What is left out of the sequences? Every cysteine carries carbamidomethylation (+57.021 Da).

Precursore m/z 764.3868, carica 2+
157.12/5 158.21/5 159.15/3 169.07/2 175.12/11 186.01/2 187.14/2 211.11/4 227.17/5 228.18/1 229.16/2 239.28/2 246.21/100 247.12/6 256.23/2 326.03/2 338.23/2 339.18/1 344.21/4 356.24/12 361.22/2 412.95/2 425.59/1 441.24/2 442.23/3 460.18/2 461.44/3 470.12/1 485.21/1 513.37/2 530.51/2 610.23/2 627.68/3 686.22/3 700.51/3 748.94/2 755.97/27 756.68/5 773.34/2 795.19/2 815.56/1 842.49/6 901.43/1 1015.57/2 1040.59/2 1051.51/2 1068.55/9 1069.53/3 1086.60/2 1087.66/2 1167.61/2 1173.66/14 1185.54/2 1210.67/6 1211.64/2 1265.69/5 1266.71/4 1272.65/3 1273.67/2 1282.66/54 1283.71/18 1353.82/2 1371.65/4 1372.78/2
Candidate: RVWANAGSPEVDAR
How sure: very strong, 99%
Modifications: none
Elemental formula: C65H102N22O21
Monoisotopic mass: 1526.7590 Da
Explained intensity: 65%
Bonds covered: 10 of 13
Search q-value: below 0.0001
Species: Mycolicibacterium smegmatis
Measured neutral mass: 1526.759 Da
Residues the ladder does not order: N5-G7, P9-E10
Peak annotations: 246.21 is y2 | 1282.66 is b12 | 1283.71 is b12 iso1 | 175.12 is y1 | 1068.55 is b10 | 842.49 is b8 | 1265.69 is b12-NH3 | 158.21 is y1-NH3 | 157.12 is y1-H2O | 1371.65 is y13 | 1266.71 is b12-NH3 iso1 | 344.21 is y3-NH3 | 159.15 is Imm-W | 1272.65 is y12 | 460.18 is y4 | 1086.60 is y11 | 239.28 is b2-NH3 | 773.34 is y7 | 1040.59 is a10 | 610.23 is b5-NH3 | 1015.57 is y10 | 1273.67 is y12 iso1 | 361.22 is y3 | 1087.66 is y11 iso1 | 1372.78 is y13 iso1 | 256.23 is b2 | 1167.61 is b11

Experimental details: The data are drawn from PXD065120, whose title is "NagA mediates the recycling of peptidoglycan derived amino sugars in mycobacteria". Organism: Mycolicibacterium smegmatis. Conditions of this sample: material: whole cells; medium: Middlebrook 7H9; time: mid-exponential phase (OD600 0.8); genotype: wild type. enzyme=trypsin. The spectra were recorded on Orbitrap Fusion. MS2 resolution: low (0.5 m/z tolerance).